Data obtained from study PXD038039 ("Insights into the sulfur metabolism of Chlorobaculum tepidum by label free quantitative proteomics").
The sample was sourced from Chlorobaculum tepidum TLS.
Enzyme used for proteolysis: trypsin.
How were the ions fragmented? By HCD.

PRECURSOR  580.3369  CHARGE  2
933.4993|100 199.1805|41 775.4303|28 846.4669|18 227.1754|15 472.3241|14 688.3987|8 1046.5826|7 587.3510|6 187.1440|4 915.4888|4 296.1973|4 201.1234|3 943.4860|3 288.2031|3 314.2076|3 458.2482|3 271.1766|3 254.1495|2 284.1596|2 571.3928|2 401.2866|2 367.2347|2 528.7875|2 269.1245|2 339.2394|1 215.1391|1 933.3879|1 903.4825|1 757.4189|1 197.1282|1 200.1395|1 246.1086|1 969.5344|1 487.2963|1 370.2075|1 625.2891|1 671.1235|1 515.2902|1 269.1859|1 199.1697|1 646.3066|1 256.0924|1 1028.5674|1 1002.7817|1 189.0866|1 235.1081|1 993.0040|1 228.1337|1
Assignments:
288.20	y2 +LR
401.29	y3 +I
472.32	y4 +A
587.35	y5 +D
688.40	y6 +T
775.43	y7 +S
846.47	y8 +A
933.50	y9 +S
1046.58	y10 +L
227.18	b2 +LL
314.21	b3 +S
271.18	y2-NH3
757.42	y7-H2O
915.49	y9-H2O
458.25	y9-H2O++
1028.57	y10-H2O
296.20	b3-H2O
367.23	b4-H2O
199.18	a2
189.09	internal ST
201.12	internal LS
246.11	internal SAS
Top candidate: LLSASTDAILR [99%]
Modifications: none | Elemental formula: C50H90N14O17 | Calculated mass: 1158.6608 Da | Error: -1.4 ppm | Intensity explained: 87% | Bonds covered: 9 of 10 | From protein: CBS domain protein (CT0541, Q8KEZ1) | Precursor neutral mass: 1158.659 Da | Residues the ladder does not order: L10-R11